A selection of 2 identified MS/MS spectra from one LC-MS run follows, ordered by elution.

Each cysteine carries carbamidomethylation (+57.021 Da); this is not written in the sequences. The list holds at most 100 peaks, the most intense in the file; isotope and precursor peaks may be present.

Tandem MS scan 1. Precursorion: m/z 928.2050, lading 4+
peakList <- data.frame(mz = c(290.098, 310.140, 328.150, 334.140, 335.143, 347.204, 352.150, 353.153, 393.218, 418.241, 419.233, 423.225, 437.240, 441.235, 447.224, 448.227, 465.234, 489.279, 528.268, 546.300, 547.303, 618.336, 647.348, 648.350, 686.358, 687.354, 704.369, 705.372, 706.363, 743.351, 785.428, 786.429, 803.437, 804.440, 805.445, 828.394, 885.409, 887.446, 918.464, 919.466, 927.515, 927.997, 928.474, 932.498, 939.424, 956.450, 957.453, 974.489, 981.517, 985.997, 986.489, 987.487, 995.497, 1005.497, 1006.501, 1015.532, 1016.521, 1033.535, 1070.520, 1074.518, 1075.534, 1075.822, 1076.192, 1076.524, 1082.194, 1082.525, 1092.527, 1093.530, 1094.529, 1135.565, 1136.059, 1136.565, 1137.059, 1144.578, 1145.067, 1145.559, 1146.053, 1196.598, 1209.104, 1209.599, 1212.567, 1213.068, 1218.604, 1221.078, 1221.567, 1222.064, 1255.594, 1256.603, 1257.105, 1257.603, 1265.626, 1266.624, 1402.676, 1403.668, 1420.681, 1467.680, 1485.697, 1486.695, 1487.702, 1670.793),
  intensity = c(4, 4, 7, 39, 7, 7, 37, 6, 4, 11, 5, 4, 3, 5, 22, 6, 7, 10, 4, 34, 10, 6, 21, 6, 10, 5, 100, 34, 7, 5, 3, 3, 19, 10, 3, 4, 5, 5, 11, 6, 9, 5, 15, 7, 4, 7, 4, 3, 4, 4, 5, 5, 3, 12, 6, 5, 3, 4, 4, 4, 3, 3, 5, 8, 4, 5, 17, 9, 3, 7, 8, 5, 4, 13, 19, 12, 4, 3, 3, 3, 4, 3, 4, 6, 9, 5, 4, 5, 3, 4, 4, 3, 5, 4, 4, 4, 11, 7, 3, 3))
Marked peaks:
m/z 704.369: y(8)
m/z 334.140: b(3)-H2O
m/z 352.150: b(3)
m/z 546.300: y(6)
m/z 705.372: y(8) isotope
m/z 447.224: b(4)-H2O
m/z 647.348: y(7)
m/z 803.437: y(9)
m/z 1092.527: y(12)
m/z 1144.578: y(23)++
m/z 1005.497: y(11)
m/z 418.241: y(4)
m/z 918.464: y(10)
m/z 804.440: y(9) isotope
m/z 547.303: y(6) isotope
m/z 489.279: y(5)
m/z 686.358: y(8)-H2O
m/z 1093.530: y(12) isotope
m/z 1136.059: y(23)-H2O++ isotope
m/z 328.150: PET internal
m/z 465.234: b(4)
m/z 347.204: y(3)
m/z 335.143: b(3)-H2O isotope
m/z 1135.565: y(23)-H2O++
m/z 1006.501: y(11) isotope
m/z 919.466: y(10) isotope
m/z 353.153: b(3) isotope
m/z 618.336: PGNLHV internal
m/z 648.350: y(7) isotope
m/z 448.227: b(4)-H2O isotope
m/z 1136.565: y(23)-H2O++ 2nd isotope
m/z 1402.676: b(13)-H2O
m/z 441.235: TLPE internal
m/z 1256.603: y(26)-H2O++
m/z 887.446: b(8)-H2O
m/z 1074.518: y(12)-H2O
m/z 1257.603: y(26)-H2O++ 2nd isotope
m/z 393.218: y(9)-H2O++
m/z 1265.626: y(26)++
m/z 1403.668: b(13)-H2O isotope
m/z 290.098: SSD internal
m/z 528.268: PETLS internal
m/z 1467.680: y(15)-NH3
m/z 310.140: PET-H2O internal
m/z 1218.604: b(23)-NH3++
m/z 1137.059: y(23)-H2O++ 3rd isotope
m/z 1255.594: y(13)
m/z 1420.681: b(13)
m/z 786.429: y(9)-H2O isotope
m/z 1257.105: y(26)-H2O++ isotope
m/z 785.428: y(9)-H2O
m/z 437.240: a(4)
m/z 974.489: b(9)-H2O
m/z 1670.793: y(17)
m/z 1094.529: y(12) 2nd isotope
m/z 805.445: y(9) 2nd isotope
ID: SYTLPETLSWNGAPGNLHVSVQTYSSDVGTGAATAR via the M+2 peak
Match probability: 95%
Molecular formula: C161H247N45O56
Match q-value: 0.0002
Protein: Glycoside hydrolase family protein 48 (PSYICH_LOCUS14187, A0A9P0DCZ3)

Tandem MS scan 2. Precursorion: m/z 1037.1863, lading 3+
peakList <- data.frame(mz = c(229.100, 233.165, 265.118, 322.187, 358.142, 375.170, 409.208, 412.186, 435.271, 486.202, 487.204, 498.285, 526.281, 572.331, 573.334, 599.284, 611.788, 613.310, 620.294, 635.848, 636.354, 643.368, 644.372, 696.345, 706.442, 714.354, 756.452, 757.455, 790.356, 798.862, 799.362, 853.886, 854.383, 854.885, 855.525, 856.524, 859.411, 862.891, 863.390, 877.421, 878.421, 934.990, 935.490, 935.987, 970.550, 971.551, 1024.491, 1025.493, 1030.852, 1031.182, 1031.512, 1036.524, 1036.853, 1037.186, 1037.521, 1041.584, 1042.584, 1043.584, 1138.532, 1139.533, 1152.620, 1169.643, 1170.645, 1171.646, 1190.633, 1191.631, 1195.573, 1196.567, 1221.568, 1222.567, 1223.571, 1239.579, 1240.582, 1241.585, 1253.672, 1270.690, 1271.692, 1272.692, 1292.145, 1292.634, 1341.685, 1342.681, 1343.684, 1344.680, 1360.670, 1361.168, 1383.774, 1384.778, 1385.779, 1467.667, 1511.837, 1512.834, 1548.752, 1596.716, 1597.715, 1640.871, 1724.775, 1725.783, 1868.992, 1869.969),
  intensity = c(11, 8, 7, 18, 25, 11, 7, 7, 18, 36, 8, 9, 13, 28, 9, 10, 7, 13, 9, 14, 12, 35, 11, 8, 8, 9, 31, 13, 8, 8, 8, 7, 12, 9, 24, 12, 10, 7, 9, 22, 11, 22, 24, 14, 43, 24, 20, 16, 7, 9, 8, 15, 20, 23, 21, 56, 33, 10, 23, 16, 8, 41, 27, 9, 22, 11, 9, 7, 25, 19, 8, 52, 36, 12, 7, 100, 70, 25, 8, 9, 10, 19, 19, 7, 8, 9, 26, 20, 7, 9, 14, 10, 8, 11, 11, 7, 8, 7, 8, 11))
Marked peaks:
m/z 1270.690: y(11)
m/z 1271.692: y(11) isotope
m/z 1041.584: y(9)
m/z 1239.579: b(10)
m/z 970.550: y(8)
m/z 1169.643: y(10)
m/z 486.202: PMEQ internal
m/z 1240.582: b(10) isotope
m/z 643.368: y(5)
m/z 1042.584: y(9) isotope
m/z 756.452: y(6)
m/z 572.331: y(4)
m/z 1170.645: y(10) isotope
m/z 1383.774: y(12)
m/z 358.142: PME internal
m/z 1272.692: y(11) 2nd isotope
m/z 1221.568: b(10)-H2O
m/z 855.525: y(7)
m/z 971.551: y(8) isotope
m/z 935.490: y(16)++ isotope
m/z 1138.532: b(9)
m/z 1037.186: p+++ 2nd isotope
m/z 934.990: y(16)++
m/z 877.421: b(7)
m/z 1037.521: p+++ 3rd isotope
m/z 1036.853: p+++ isotope
m/z 1384.778: y(12) isotope
m/z 1024.491: b(8)
m/z 1222.567: b(10)-H2O isotope
m/z 322.187: y(2)
m/z 435.271: y(3)
m/z 1139.533: b(9) isotope
m/z 1025.493: b(8) isotope
m/z 1036.524: p+++
m/z 935.987: y(16)++ 2nd isotope
m/z 1511.837: y(13)
m/z 635.848: y(11)++
m/z 757.455: y(6) isotope
m/z 526.281: b(4)
m/z 613.310: b(5)
m/z 856.524: y(7) isotope
m/z 1241.585: b(10) 2nd isotope
m/z 854.383: b(14)-NH3++
m/z 636.354: y(11)++ isotope
m/z 1597.715: b(13) isotope
m/z 878.421: b(7) isotope
m/z 1596.716: b(13)
m/z 229.100: PM internal
m/z 644.372: y(5) isotope
m/z 599.284: PMEQI internal
m/z 1512.834: y(13) isotope
m/z 1043.584: y(9) 2nd isotope
m/z 859.411: b(7)-H2O
m/z 498.285: a(4)
m/z 714.354: b(6)
m/z 573.334: y(4) isotope
m/z 1171.646: y(10) 2nd isotope
m/z 1467.667: b(12)
m/z 620.294: b(10)++
m/z 854.885: b(14)-NH3++ isotope
m/z 863.390: b(14)++ isotope
m/z 696.345: b(6)-H2O
m/z 1724.775: b(14)
m/z 790.356: b(13)-NH3++
m/z 1152.620: y(10)-NH3
m/z 798.862: b(13)++
m/z 487.204: PMEQ internal isotope
m/z 233.165: a(2)
m/z 799.362: b(13)++ isotope
m/z 1223.571: b(10)-H2O 2nd isotope
m/z 1640.871: y(14)
m/z 1725.783: b(14) isotope
m/z 265.118: TY internal
m/z 1385.779: y(12) 2nd isotope
m/z 1253.672: y(11)-NH3
m/z 853.886: b(14)-H2O++
m/z 862.891: b(14)++
m/z 412.186: TYF internal
ID: LFQHSTYFNTPMEQITQADVLAHLFR via the M+2 peak
Match probability: 99%
Molecular formula: C142H211N37O40S
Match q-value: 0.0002
Protein: Uncharacterized protein (PSYICH_LOCUS1754, A0A9P0CJC7)

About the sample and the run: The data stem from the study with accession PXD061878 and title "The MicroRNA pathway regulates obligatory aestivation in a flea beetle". The sample analysed here came from Psylliodes chrysocephalus. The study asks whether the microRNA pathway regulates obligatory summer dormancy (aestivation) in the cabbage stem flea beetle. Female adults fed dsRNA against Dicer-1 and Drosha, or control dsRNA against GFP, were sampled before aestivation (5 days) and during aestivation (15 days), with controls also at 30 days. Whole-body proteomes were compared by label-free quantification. Recorded for this sample: material: whole body, adult females (pool of 4). The digest was prepared with trypsin. The spectra come from Q Exactive, and fragmentation was by HCD.